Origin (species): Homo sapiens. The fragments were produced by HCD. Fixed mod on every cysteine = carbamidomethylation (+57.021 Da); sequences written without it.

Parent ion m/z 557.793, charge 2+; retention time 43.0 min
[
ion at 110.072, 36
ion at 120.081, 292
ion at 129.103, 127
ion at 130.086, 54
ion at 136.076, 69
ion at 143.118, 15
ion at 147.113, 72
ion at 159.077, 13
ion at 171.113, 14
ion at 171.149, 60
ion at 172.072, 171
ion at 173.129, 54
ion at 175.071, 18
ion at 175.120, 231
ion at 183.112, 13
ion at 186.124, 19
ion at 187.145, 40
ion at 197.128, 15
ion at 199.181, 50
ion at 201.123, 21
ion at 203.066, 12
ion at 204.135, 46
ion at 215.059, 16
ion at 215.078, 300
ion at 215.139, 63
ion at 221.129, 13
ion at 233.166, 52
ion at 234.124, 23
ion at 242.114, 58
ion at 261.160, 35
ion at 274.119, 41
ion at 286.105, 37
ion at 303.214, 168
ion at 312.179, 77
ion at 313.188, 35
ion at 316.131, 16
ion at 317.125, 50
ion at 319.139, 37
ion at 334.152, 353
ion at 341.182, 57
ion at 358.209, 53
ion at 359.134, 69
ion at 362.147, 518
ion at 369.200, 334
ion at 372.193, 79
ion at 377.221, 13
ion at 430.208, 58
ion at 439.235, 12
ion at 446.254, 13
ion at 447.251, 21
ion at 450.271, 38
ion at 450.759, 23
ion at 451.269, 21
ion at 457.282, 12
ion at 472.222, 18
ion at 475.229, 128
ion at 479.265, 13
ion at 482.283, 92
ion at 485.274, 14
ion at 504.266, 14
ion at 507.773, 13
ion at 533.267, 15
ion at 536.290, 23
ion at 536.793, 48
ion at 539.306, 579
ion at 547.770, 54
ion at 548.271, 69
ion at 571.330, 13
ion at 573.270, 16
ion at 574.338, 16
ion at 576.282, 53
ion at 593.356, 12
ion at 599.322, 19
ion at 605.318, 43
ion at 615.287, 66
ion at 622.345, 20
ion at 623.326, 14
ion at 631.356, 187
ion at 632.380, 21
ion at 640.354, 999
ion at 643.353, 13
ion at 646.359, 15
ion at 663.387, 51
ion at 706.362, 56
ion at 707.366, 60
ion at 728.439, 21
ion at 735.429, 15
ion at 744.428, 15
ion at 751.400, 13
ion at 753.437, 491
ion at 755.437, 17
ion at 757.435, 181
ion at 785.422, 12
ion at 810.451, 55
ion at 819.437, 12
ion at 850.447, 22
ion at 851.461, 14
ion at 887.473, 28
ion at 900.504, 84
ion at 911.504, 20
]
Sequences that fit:
1. [Carbamyl]-GNFLTGLGHR (0.99)
Modifications: carbamylation on the N-terminus | Elemental formula: C48H75N17O14 | Calculated mass: 1113.5679 Da | Matched intensity: 63% | Bond coverage: 9 of 9 | Order not shown by the fragments: none
Assignments:
175.120 y1
312.179 y2
369.200 y3
482.283 y4
539.306 y5
640.354 y6
753.437 y7
377.221 y7 2+
900.504 y8
450.759 y8 2+
507.773 y9 2+
215.078 b2
362.147 b3
475.229 b4
576.282 b5
622.345 y6-H2O
623.326 y6-NH3
735.429 y7-H2O
615.287 b6-H2O
334.152 a3
143.118 int. GL-CO
159.077 int. TG
171.113 int. GL
187.145 int. LT-CO
197.128 int. LT-H2O
215.139 int. LT
233.166 int. FL-CO
261.160 int. FL
110.072 H immonium
120.081 F immonium